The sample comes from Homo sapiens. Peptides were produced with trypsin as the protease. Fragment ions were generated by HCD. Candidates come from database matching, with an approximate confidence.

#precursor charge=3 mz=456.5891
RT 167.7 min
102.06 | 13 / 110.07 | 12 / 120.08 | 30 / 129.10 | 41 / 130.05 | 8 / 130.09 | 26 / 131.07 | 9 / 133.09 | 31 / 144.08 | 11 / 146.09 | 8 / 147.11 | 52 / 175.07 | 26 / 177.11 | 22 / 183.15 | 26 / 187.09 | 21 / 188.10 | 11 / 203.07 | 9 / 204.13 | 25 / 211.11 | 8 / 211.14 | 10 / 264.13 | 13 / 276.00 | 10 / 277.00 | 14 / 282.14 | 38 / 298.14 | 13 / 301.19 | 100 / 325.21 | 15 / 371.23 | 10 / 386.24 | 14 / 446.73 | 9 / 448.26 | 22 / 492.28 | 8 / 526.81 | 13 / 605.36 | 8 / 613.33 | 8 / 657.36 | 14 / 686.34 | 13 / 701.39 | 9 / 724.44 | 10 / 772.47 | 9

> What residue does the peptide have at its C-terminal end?
Residue: lysine (K).

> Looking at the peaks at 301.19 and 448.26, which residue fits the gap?
Gap 147.07: phenylalanine (F), residue mass 147.07.

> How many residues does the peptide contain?
The peptide is 13 residues long.

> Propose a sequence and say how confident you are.
#1 DSLPPSPLLFPGK (0.99)

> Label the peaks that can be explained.
| m/z | ion |
|---|---|
| 147.11 | y(1) |
| 204.13 | y(2) |
| 301.19 | y(3) |
| 448.26 | y(4) |
| 386.24 | y(7)(2+) |
| 526.81 | y(10)(2+) |
| 203.07 | b(2) |
| 129.10 | y(1)-H2O |
| 130.09 | y(1)-NH3 |
| 298.14 | b(3)-H2O |
| 175.07 | a(2) |
| 183.15 | internal LP-CO |
| 211.14 | internal LP |
| 264.13 | internal PPS-H2O |
| 282.14 | internal PPS |
| 120.08 | imm. F |

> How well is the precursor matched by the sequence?
That is an error of -3.1 ppm, since the calculated m/z is 456.5905.